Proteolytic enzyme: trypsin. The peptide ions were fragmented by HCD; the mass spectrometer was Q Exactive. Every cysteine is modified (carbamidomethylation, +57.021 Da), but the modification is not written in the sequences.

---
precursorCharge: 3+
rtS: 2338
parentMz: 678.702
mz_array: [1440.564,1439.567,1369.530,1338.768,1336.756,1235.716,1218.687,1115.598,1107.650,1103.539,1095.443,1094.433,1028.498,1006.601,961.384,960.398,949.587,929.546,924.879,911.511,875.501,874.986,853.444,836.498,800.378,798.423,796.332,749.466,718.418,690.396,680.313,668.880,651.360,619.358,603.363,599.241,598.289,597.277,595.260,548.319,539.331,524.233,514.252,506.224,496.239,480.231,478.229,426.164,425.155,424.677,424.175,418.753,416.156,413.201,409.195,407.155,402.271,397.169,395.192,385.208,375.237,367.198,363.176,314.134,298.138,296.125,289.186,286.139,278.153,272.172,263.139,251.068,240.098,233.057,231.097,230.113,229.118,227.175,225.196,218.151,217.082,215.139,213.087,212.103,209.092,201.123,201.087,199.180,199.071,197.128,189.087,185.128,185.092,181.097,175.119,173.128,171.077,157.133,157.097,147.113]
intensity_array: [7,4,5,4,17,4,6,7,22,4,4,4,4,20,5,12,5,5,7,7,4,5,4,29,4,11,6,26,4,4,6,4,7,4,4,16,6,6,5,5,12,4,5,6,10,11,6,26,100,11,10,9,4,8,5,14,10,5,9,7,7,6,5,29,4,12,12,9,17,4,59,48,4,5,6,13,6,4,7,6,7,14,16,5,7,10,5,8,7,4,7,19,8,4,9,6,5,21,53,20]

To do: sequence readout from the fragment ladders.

The precursor sits at m/z 678.702 with charge 3+, so the neutral mass is 2033.084 Da.

y series, C-terminal residue first, counted from water plus a proton (19.018):
y1 147.113: +128.095 = K
y2 218.151: +71.038 = A
y3 289.186: +71.035 = A
y4 402.271: +113.085 = L/I
y5 539.331: +137.060 = H
y7 749.466: +210.135 = a gap that fits L/I + P (order open)
y8 836.498: +87.032 = S
y9 949.587: +113.089 = L/I
y10 1006.601: +57.014 = G
y11 1107.650: +101.049 = T
y12 1235.716: +128.066 = Q
y13 1336.756: +101.040 = T
Difference between MH+ and the last y ion: 697.34 = unidentified residues

b series, read from the N-terminus, starting from a proton (1.007):
b 157.097: +156.090 = a gap that fits R, or G + V (order open)
b 286.139: +129.042 = E
b 1028.498: +742.359 = unidentified residues

Across the two ladders, b 286.139 to the complement of y 1336.756: 412.20 = unidentified residues

These singly charged ions give only part of the sequence: <gap 156.090>E<gap 412.20>TQTGLS<gap 210.135>HLAAK. Each L may be isoleucine.

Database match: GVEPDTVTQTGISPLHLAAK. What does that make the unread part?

156.090 Da is GV, whose residues add up to 156.090.
412.20 Da is PDTV, whose residues add up to 412.196.
210.135 Da is PL, whose residues add up to 210.137.
Peptide mass: 2033.079 Da (calculated).

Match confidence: 99%
Fragment matches:
- y1, 147.113
- b2, 157.097
- y2-NH3, 201.123
- y2, 218.151
- b3, 286.139
- y3, 289.186
- int. PDT-H2O, 296.125
- int. PDT, 314.134
- y7^2+, 375.237
- y4, 402.271
- int. PDTV, 413.201
- y8^2+, 418.753
- int. PDTVT, 514.252
- y5, 539.331
- int. PLHLAA, 603.363
- y13^2+, 668.880
- y14^2+, 718.418
- y7, 749.466
- y8, 836.498
- y17^2+, 874.986
- y9, 949.587
- y10, 1006.601
- b10, 1028.498
- y11, 1107.650
- y12-NH3, 1218.687
- y12, 1235.716
- y13, 1336.756